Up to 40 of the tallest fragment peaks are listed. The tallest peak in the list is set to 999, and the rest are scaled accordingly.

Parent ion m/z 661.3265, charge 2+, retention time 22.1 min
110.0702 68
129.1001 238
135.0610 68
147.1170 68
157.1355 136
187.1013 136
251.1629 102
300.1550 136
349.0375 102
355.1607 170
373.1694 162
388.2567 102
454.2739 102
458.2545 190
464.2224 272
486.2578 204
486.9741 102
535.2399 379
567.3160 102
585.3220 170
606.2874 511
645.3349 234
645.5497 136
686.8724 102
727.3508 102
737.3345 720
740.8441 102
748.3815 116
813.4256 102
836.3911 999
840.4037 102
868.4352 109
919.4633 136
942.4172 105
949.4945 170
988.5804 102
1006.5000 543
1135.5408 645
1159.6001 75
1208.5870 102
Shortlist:
- SVEGIVMAADSSR: 0.99
Modifications: none
Monoisotopic mass: 1320.6344 Da
Intensity explained: 60%
Bond coverage: 7 of 12
Neutral mass: 1320.638 Da
Order not fixed by the main ion series: S1-V2, A9-R13
Peaks accounted for: 535.2399 y5 | 606.2874 y6 | 737.3345 y7 | 836.3911 y8 | 949.4945 y9 | 1006.5000 y10 | 1135.5408 y11 | 373.1694 b4 | 486.2578 b5 | 585.3220 b6 | 355.1607 b4-H2O | 567.3160 b6-H2O | 300.1550 internal EGI

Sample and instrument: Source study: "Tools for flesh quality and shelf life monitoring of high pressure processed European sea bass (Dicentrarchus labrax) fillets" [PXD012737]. The sample was obtained from Dicentrarchus labrax. The study tests how high pressure processing (600 MPa, 25 °C, 5 min) affects the quality and shelf life of European sea bass fillets stored at 2 °C, compared with unprocessed control fillets. Label-free SWATH-MS proteomics was run on pooled myofibrillar and sarcoplasmic protein extracts from control and processed fillets after short-term and long-term storage. The sample: run type: pooled QC. Proteins were cut into peptides with trypsin. Instrument | TripleTOF 5600.